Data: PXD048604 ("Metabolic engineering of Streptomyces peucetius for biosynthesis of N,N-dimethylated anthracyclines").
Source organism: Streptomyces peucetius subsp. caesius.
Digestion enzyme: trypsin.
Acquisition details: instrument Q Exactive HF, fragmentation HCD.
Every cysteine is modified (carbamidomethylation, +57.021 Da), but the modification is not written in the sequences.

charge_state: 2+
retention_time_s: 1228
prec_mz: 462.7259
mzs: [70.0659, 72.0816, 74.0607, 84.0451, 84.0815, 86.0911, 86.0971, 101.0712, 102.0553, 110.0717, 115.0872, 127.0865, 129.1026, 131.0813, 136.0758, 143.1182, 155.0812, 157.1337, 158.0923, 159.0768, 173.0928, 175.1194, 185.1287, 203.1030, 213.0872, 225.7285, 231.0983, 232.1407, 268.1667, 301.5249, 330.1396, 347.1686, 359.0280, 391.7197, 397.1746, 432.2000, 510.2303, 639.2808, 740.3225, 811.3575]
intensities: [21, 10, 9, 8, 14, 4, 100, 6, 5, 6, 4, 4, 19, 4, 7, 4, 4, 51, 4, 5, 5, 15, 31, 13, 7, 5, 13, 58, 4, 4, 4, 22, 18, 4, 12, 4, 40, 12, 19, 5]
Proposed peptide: LATEYN(deam)GR, probability 0.99
Elemental formula: C39H61N11O15
Monoisotopic mass: 923.4349 Da
Precursor error: +2.6 ppm
Share of listed intensity explained: 77%
Observed mass: 923.437 Da
Residues whose order the peaks leave open: none
Fragment matches: 86.0971 = imm(L/I) | 232.1407 = y(2) | 157.1337 = a(2) | 510.2303 = y(4) | 185.1287 = b(2) | 347.1686 = y(3) | 740.3225 = y(6) | 175.1194 = y(1) | 231.0983 = internal TE | 203.1030 = internal TE-CO | 639.2808 = y(5) | 397.1746 = y(7)-H2O++ | 74.0607 = imm(T) | 84.0451 = imm(E-H2O) | 136.0758 = imm(Y) | 213.0872 = internal TE-H2O | 811.3575 = y(7) | 173.0928 = internal AT | 102.0553 = imm(E) | 155.0812 = internal AT-H2O | 330.1396 = y(3)-NH3 | 158.0923 = y(1)-NH3 | 268.1667 = b(3)-H2O